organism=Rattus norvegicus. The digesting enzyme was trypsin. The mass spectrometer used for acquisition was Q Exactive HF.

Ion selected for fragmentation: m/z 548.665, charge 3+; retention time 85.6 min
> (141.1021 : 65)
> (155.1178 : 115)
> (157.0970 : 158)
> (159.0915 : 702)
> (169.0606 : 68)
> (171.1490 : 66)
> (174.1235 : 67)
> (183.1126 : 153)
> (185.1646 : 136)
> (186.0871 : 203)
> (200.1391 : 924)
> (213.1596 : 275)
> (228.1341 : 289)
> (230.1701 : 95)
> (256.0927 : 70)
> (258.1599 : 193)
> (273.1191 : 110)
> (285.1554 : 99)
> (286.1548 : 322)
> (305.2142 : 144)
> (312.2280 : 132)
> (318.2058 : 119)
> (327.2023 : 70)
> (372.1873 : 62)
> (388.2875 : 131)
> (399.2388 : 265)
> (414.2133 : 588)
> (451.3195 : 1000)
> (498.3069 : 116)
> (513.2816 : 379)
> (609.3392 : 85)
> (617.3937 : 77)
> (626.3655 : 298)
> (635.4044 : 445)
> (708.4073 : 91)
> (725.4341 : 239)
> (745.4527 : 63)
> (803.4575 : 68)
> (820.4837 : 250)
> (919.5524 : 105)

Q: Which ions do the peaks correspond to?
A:
y1 +K(tmtpro): 451.3195
y3 +SP: 635.4044
y3^2: 318.2058
y5 +GQ: 820.4837
y6 +V: 919.5524
b2 +NL: 228.1341
b3 +W: 414.2133
b4 +V: 513.2816
b5 +L: 626.3655
b6 +V: 725.4341
y3-H2O: 617.3937
y4-H2O: 745.4527
y5-NH3: 803.4575
b5-NH3: 609.3392
b6-NH3: 708.4073
a2: 200.1391
int. VG: 157.0970
int. VL-CO: 185.1646
int. GQ: 186.0871
int. VL: 213.1596
int. WV-CO: 258.1599
int. GQS: 273.1191
int. VGQ: 285.1554
int. WV: 286.1548
int. VLV: 312.2280
int. VGQS: 372.1873
int. LWV: 399.2388
int. WVLV: 498.3069
imm(W): 159.0915
intact tag: 305.2142

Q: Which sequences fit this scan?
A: NLWVLVVGQSPK(tmtpro)
Match confidence: very strong, 99%
Also possible: nothing close

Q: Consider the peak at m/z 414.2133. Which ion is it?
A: The ion observed at m/z 414.2133 is b3. It represents the first 3 residues (NLW), charge 1+.

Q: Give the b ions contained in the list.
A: b2, b3, b4, b5 and b6.

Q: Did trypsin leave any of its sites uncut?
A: Missed cleavages: none.

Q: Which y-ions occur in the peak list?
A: y1, y3, y5 and y6.